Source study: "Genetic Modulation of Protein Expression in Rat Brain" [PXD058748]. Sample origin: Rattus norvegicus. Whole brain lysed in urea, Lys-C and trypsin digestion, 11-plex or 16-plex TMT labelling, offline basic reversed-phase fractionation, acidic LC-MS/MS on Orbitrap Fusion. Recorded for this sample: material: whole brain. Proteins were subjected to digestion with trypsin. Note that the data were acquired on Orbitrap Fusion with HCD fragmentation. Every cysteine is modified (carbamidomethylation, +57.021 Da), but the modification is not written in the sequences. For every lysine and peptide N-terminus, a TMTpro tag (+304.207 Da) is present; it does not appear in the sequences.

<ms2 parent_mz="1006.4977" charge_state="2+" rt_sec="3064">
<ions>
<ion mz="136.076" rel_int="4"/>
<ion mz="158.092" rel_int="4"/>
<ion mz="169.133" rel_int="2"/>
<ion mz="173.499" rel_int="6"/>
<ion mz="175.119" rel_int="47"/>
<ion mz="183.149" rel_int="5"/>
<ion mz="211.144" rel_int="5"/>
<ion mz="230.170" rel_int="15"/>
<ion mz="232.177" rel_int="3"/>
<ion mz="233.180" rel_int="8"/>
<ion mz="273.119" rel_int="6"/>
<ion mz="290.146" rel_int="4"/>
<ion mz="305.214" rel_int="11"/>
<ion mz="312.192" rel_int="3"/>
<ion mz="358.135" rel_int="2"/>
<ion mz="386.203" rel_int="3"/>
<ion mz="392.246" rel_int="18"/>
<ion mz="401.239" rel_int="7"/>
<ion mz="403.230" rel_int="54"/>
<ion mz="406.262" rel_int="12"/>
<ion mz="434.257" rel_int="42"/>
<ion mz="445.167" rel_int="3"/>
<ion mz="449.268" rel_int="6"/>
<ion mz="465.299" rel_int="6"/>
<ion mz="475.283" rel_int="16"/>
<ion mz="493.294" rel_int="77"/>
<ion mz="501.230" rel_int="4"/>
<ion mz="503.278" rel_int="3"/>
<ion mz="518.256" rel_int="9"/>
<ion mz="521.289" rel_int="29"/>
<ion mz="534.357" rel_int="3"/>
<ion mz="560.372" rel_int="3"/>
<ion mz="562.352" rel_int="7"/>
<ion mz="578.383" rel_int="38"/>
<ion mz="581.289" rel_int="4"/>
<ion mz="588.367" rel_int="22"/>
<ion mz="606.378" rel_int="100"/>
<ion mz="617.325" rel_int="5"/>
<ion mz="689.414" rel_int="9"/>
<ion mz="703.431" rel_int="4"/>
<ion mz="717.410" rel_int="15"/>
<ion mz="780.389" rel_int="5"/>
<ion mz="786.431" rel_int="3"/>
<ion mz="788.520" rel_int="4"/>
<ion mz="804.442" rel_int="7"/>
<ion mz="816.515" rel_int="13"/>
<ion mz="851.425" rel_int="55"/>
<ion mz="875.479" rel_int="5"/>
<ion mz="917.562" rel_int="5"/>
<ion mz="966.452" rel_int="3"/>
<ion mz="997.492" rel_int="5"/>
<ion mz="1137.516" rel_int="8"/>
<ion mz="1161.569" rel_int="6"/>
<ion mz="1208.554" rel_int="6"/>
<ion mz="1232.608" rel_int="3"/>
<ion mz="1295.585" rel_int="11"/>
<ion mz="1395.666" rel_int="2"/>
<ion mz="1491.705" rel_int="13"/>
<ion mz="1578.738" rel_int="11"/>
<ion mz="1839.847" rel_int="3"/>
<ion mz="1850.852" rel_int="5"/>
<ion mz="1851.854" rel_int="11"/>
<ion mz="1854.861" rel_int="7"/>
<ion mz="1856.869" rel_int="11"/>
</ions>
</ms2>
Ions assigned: 136.076: imm Y; 158.092: y1-NH3; 175.119: y1; 273.119: y2-NH3; 290.146: y2; 305.214: tag ion; 358.135: int(AGND); 386.203: y3-NH3; 403.230: y3; 406.262: a1; 434.257: b1; 493.294: a2; 501.230: y4-NH3; 503.278: b2-H2O; 518.256: y4; 521.289: b2; 617.325: y5; 689.414: a4; 717.410: b4; 780.389: y6; 786.431: b5-H2O; 804.442: b5; 851.425: y7; 875.479: b6; 966.452: y8; 997.492: parent-H2O++; 1137.516: y10; 1161.569: b9; 1208.554: y11; 1232.608: b10; 1295.585: y12; 1395.666: b11; 1491.705: y14; 1578.738: y15
Candidate peptides:
1. ESPVSAGNDAYVDLDR - very strong
Mods: only the fixed ones; Calculated mass: 2010.9819 Da; Precursor mass error: -0.5 ppm; Matched intensity: 59%; Bond coverage: 13 of 15; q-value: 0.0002; Protein match: Protein Hook homolog 3 (Hook3, A0A8I5ZWS4); Residues: 161-176; Protein's organism: Rattus norvegicus; Precursor neutral mass: 2010.981 Da; Order not shown by the fragments: P3-V4, G7-N8